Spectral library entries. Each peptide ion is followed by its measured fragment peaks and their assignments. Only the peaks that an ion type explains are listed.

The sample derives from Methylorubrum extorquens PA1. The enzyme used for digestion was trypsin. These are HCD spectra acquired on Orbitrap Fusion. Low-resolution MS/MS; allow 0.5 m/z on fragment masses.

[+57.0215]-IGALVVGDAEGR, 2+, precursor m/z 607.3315
143.2 (96) "a1"
175.2 (25) "y1"
200.2 (27) "a2"
228.2 (67) "b2"
232.2 (24) "y2"
299.2 (100) "b3"
412.3 (82) "b4"
432.3 (23) "y4"
511.3 (41) "b5"
604.3 (40) "y6"
703.4 (79) "y7"
704.3 (34) "y7 iso1"
802.6 (58) "y8"
915.6 (36) "y9"
986.6 (23) "y10"
1043.8 (38) "y11"
Probability correct: 0.85